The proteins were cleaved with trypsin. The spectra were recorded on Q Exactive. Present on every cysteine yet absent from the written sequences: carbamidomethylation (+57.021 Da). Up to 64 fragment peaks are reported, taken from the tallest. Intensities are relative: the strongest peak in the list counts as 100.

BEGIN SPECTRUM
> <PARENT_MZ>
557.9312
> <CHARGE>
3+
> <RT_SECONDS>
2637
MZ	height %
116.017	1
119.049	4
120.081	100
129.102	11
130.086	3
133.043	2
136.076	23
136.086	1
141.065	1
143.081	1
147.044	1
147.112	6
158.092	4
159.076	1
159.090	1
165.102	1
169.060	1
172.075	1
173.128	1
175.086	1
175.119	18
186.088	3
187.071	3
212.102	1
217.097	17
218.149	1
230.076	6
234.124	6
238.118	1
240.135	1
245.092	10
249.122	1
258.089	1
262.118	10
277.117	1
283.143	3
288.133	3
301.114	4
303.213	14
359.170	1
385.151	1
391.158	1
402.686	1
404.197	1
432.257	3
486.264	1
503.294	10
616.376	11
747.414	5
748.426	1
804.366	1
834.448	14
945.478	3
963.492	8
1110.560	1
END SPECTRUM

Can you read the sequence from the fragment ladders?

The precursor has m/z 557.9312 and charge 3+, which gives a neutral mass of 1670.772 Da.

Start at 19.018 (water plus a proton) and follow the y series from the C-terminus:
y1 175.119: +156.101 = R
y2 303.213: +128.094 = K
y3 432.257: +129.044 = E
y4 503.294: +71.037 = A
y5 616.376: +113.082 = L/I
y6 747.414: +131.038 = M
y7 834.448: +87.034 = S
y8 963.492: +129.044 = E
y9 1110.560: +147.068 = F
Last y -> MH+ (whole peptide): 561.22 = an unassigned stretch

So far the sequence reads [561.22 Da]FESMLAEKR, with masses in place of the unread parts. Leu and Ile weigh the same, so both are written L.

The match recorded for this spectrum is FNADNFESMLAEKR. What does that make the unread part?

561.22 Da is FNADN, whose residues add up to 561.218.
Calculated mass 1670.772 Da; observed 1670.772 Da.

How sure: high
Annotated peaks:
120.081: immonium F
175.119: y1
834.448: y7
303.213: y2
616.376: y5
503.294: y4
245.092: b2-NH3
262.118: b2
963.492: y8
234.124: a2
230.076: internal-DN
747.414: y6
158.092: y1-NH3
301.114: internal-NAD
187.071: internal-AD
945.478: y8-H2O
186.088: internal-NA
432.257: y3
277.117: internal-FE
1110.560: y9
486.264: y4-NH3
249.122: internal-FE-CO
391.158: internal-NFE
159.076: internal-AD-CO